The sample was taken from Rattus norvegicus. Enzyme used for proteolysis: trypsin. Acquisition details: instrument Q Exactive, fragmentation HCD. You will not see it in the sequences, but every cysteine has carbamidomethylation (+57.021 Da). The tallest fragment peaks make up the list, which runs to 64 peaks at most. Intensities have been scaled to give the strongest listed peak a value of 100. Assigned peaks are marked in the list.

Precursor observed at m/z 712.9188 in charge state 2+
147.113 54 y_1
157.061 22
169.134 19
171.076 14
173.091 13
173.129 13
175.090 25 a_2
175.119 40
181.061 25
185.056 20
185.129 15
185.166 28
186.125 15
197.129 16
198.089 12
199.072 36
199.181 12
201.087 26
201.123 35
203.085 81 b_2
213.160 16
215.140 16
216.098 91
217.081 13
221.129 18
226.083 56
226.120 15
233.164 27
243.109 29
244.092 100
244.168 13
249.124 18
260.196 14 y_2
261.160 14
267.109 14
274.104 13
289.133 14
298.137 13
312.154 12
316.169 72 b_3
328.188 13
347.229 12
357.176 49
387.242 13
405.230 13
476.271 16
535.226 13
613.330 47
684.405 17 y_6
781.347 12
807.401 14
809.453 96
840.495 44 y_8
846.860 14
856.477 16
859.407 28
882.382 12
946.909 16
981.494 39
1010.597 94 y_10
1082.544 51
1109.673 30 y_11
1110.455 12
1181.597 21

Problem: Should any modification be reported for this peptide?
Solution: No reportable modification.

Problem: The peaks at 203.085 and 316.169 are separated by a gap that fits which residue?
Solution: The spacing comes out at 113.084. That corresponds to leucine or isoleucine (L/I), residue mass 113.084.

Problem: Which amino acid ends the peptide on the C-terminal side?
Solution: Lysine, K.

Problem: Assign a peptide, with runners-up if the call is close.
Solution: MALVGLGVSHSILK
ID confidence: very high

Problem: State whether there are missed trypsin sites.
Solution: The peptide contains none.

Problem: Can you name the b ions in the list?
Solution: b2 and b3.